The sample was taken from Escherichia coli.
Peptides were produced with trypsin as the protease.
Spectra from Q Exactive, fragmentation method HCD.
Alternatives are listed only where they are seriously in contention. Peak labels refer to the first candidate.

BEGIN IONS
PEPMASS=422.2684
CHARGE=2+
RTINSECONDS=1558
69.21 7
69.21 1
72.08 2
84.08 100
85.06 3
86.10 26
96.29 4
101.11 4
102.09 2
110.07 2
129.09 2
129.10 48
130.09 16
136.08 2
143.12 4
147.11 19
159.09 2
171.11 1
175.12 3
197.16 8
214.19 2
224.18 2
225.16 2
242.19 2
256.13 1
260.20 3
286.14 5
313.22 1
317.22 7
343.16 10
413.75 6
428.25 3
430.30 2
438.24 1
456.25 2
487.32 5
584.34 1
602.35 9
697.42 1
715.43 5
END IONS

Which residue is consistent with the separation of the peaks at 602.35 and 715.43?
The peaks are 113.08 apart, matching leucine or isoleucine (L/I) with residue mass 113.08.

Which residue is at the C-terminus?
Lysine [K].

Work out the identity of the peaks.
  147.11 y1 +K
  260.20 y2 +I
  317.22 y3 +G
  430.30 y4 +L
  487.32 y5 +G
  602.35 y6 +D
  715.43 y7 +I
  242.19 b2 +KI
  584.34 b6
  697.42 b7 +I
  129.10 y1-H2O
  130.09 y1-NH3
  224.18 b2-H2O
  225.16 b2-NH3
  101.11 a1
  214.19 a2
  413.75 precursor-NH3(2+)
  286.14 int(IDG)
  343.16 int(DGLG)
  84.08 imm K-NH3
  86.10 imm L/I

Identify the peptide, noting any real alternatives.
KIDGLGIK [0.99]

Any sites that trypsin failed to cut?
1, C-terminal to K1.